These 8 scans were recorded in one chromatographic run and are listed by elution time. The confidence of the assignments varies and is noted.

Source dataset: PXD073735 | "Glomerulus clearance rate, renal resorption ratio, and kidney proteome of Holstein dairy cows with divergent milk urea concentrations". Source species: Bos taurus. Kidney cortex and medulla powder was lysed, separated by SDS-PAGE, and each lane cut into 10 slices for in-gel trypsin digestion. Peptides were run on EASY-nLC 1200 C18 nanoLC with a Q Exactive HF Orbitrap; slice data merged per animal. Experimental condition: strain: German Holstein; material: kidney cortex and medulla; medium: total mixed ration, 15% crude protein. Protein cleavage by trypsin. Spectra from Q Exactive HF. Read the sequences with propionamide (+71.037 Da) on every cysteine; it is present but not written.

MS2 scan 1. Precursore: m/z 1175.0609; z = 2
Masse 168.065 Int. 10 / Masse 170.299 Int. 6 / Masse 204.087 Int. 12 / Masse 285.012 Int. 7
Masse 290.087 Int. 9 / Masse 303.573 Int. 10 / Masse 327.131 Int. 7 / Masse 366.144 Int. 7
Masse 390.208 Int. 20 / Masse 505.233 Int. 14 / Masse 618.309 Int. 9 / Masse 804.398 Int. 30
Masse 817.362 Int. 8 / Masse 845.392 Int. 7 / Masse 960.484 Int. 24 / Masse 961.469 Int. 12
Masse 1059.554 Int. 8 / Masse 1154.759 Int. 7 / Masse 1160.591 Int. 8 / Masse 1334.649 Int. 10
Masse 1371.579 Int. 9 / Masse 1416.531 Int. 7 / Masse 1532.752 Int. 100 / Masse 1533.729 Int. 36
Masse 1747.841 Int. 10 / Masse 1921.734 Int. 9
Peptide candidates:
#1 VASEQSSQPTCTVGVWIDAGSR (0.90)
Mods: only the fixed ones
Theoretical neutral mass: 2348.1067 Da
Identified fragments:
y4 390.208
y5 505.233
y6 618.309
y7 804.398
b8 817.362
y9 960.484
y10 1059.554
y11 1160.591
y12 1334.649
y14 1532.752
y16 1747.841

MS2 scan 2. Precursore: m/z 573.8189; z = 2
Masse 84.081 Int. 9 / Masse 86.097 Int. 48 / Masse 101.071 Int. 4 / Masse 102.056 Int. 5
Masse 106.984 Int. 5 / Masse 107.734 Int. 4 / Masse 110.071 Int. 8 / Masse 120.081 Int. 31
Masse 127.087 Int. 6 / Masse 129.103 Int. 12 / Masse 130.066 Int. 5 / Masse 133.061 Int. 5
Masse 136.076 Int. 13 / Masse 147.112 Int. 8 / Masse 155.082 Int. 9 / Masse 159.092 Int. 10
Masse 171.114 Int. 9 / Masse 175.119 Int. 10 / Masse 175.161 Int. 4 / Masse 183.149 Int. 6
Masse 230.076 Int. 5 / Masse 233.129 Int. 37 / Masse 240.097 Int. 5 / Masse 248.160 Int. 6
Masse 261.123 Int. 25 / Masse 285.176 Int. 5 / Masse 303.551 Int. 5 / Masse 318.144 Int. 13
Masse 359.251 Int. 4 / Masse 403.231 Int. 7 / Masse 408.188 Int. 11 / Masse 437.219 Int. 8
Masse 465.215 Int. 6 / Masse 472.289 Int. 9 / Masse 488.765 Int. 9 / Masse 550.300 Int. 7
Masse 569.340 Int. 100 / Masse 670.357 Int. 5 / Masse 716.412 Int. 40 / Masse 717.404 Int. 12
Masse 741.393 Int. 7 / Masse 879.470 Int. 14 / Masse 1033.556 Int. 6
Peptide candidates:
#1 LGPYFPPLSR (0.99)
Mods: none
Theoretical neutral mass: 1145.6233 Da
Identified fragments:
L/I immonium 86.097
F immonium 120.081
internal GP-CO 127.087
Y immonium 136.076
internal GP 155.082
b2 171.114
y1 175.119
internal PY-CO 233.129
internal PY 261.123
y5++ 285.176
internal GPY 318.144
internal GPYF 465.215
y4 472.289
y8++ 488.765
y5 569.340
y6 716.412
y7 879.470
y9 1033.556

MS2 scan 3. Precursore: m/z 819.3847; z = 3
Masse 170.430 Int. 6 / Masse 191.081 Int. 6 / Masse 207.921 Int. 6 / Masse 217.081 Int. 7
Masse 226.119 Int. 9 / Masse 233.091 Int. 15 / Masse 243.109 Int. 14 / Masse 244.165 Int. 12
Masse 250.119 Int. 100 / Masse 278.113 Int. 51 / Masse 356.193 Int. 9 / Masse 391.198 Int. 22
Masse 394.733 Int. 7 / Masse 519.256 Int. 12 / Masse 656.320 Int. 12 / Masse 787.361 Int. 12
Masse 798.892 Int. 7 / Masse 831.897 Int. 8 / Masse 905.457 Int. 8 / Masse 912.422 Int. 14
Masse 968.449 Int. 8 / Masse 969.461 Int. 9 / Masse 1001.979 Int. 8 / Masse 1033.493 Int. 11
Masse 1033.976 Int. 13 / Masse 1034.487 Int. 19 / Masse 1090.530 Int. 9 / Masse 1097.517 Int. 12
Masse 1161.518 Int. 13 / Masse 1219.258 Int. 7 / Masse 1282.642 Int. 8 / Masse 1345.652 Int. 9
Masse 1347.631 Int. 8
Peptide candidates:
#1 NYINQYSEVAIQM(ox)VMHM(ox)QPK (0.85)
Mods: oxidation on M13 and oxidation on M17
Theoretical neutral mass: 2455.1334 Da
Identified fragments:
internal SE 217.081
internal QP 226.119
internal NQ 243.109
y2 244.165
a2 250.119
b2 278.113
internal INQ 356.193
b3 391.198
y4 519.256
y5 656.320
y6 787.361
y15++ 912.422
b16++ 969.461
y17++ 1033.493
b17-H2O++ 1033.976
y9-CH4SO 1097.517
y9 1161.518
y11 1345.652

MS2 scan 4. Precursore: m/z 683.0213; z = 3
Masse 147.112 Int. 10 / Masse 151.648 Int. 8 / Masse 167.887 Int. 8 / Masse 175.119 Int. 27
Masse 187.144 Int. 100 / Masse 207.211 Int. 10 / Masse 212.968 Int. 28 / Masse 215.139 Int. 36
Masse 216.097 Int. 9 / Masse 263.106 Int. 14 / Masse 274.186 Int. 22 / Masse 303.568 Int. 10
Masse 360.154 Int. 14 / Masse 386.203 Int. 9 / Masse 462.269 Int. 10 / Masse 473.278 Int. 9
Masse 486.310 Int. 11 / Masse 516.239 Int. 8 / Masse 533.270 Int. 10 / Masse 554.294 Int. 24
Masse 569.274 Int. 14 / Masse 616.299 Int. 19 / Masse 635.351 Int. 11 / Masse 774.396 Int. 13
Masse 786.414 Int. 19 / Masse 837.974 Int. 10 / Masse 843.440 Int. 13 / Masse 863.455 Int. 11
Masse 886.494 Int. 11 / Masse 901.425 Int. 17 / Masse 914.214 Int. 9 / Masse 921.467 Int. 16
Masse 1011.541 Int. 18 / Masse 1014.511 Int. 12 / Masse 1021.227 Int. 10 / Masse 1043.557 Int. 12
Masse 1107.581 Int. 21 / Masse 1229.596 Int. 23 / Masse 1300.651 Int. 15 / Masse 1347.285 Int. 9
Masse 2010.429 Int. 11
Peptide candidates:
#1 TLFGTNLASQLDGLSSHASK (0.90)
Mods: none
Theoretical neutral mass: 2046.0382 Da
Identified fragments:
y1 147.112
a2 187.144
b2 215.139
internal GTNL 386.203
y6 616.299
y8 786.414
y17++ 843.440
y9 901.425
y10 1014.511
y12 1229.596
y13 1300.651

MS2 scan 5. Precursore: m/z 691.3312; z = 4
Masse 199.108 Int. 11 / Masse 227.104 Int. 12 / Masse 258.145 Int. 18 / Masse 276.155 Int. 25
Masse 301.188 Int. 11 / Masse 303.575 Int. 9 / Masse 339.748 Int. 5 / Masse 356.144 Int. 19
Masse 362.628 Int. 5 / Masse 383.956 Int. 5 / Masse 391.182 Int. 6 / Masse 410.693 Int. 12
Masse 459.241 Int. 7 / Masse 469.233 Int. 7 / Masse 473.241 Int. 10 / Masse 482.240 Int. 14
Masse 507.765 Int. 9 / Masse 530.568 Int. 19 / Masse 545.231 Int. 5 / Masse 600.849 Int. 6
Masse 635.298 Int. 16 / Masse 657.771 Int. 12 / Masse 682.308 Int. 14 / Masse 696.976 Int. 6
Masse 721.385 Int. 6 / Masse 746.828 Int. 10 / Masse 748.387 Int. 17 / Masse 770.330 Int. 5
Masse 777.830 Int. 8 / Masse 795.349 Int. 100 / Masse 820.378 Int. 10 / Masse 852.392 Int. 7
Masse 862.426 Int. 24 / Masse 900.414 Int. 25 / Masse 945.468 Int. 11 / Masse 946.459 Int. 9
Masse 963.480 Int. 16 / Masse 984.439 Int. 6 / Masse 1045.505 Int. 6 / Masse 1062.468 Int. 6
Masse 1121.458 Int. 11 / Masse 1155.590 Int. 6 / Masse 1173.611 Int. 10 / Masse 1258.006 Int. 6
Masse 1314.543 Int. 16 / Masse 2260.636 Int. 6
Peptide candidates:
#1 KLDDYLNTPLPEEIDADTRGDDEK (0.90)
Mods: none
Theoretical neutral mass: 2761.2930 Da
Identified fragments:
internal TP 199.108
internal PE 227.104
y2-H2O 258.145
y2 276.155
internal PEE 356.144
y3 391.182
y7++ 410.693
b8-H2O++ 473.241
b8++ 482.240
y14+++ 530.568
b5 635.298
y12++ 682.308
y13++ 746.828
b6 748.387
y14++ 795.349
y7 820.378
b7 862.426
y16++ 900.414
b8-H2O 945.468
b8-NH3 946.459
b8 963.480
y10 1121.458
b10-H2O 1155.590
b10 1173.611

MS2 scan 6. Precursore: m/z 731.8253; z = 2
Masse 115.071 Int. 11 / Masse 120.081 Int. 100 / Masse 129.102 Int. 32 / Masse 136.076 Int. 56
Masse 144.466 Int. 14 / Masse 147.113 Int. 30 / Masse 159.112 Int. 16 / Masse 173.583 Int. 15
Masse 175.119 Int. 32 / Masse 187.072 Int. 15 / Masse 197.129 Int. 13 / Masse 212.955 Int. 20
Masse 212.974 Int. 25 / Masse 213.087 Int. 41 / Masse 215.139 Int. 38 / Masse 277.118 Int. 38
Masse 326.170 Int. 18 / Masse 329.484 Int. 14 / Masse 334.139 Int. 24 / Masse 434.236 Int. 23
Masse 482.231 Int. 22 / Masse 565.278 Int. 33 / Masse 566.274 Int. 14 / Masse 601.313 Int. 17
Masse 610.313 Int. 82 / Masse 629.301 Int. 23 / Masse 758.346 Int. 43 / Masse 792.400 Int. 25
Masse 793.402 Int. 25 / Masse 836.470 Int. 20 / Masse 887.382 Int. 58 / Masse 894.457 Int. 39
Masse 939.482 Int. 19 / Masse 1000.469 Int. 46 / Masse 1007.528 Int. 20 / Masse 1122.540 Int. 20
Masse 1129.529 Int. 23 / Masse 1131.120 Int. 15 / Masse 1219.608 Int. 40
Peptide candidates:
#1 GEFELEEFYSGR (0.99)
Mods: none
Theoretical neutral mass: 1461.6412 Da
Identified fragments:
F immonium 120.081
Y immonium 136.076
y1 175.119
b2 187.072
b3 334.139
y4 482.231
y5 629.301
y6 758.346
y7 887.382
y8 1000.469
y9 1129.529

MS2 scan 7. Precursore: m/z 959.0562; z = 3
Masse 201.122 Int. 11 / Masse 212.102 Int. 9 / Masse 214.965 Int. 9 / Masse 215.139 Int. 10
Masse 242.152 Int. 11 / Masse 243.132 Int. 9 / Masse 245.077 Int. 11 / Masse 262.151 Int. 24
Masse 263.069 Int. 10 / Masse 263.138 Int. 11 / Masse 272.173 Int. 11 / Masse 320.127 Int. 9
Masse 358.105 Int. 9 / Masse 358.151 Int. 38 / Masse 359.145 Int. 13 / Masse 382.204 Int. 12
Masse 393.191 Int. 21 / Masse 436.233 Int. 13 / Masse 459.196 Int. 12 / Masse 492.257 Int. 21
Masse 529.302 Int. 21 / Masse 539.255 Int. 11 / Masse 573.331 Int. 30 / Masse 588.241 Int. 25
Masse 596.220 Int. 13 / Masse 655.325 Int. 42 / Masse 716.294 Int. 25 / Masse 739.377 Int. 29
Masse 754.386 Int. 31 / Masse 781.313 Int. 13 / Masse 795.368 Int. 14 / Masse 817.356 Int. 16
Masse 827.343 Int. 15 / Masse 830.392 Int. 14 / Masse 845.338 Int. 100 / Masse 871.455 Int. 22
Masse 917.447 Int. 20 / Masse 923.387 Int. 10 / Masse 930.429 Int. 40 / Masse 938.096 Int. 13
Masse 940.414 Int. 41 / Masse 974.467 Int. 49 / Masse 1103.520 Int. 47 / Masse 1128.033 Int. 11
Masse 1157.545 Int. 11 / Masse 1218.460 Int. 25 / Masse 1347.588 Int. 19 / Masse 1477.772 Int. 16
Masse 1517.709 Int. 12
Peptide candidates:
#1 FPGYYDTMDAGYM(ox)DEEGYVYVMSR (0.65)
#2 FPGYYDTM(ox)DAGYMDEEGYVYVMSR (0.25)
Positional isomers that this scan does not fully resolve.
Identified fragments (first sequence):
y2 262.151
y3 393.191
y4 492.257
y5 655.325
y6 754.386
y7 917.447
y8 974.467
y9 1103.520
b11 1218.460
y11 1347.588

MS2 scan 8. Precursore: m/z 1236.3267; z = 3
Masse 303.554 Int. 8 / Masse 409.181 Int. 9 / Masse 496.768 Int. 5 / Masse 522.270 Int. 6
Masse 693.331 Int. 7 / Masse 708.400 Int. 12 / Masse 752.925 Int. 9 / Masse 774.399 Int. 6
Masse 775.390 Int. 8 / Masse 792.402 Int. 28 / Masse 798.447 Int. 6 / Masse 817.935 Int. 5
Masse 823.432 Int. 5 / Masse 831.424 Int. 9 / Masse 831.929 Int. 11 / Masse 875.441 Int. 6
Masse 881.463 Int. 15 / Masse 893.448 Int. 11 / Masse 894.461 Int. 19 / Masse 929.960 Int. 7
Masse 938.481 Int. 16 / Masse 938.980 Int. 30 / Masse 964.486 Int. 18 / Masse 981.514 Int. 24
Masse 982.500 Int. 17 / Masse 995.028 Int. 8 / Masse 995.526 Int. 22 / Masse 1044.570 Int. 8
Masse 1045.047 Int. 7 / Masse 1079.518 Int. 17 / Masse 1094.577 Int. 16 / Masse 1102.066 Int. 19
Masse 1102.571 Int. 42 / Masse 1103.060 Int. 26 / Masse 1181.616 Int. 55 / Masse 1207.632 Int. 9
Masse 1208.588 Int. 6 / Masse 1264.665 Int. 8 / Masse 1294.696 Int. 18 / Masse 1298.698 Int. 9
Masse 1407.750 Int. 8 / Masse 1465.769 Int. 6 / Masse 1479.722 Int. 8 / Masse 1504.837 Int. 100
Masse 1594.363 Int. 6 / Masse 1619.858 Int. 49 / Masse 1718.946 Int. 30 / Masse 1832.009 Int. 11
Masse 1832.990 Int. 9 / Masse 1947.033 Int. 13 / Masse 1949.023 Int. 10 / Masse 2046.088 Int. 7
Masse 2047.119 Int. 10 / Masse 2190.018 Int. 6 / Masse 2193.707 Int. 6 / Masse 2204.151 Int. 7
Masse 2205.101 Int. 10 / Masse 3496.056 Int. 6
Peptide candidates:
#1 HVGDLGNVTADKNGVAIVDIVDPLISLSGEYSIIGR (0.99)
Mods: none
Theoretical neutral mass: 3705.9578 Da
Identified fragments:
b4 409.181
b5 522.270
b7 693.331
y6 708.400
y14++ 752.925
b8-H2O 774.399
b8 792.402
b17++ 831.424
b17++ 13C 831.929
b9-H2O 875.441
b9 893.448
y8 894.461
b19-NH3++ 929.960
b19++ 938.481
b19++ 13C 938.980
b10 964.486
y9 981.514
b20++ 995.028
b21++ 1044.570
b11 1079.518
y10 1094.577
b22++ 1102.066
b22++ 13C 1102.571
y11 1181.616
y12 1294.696
b26-NH3++ 1298.698
y27++ 1407.750
y14 1504.837
y15 1619.858
y16 1718.946
y17 1832.009
y18 1947.033
y19 2046.088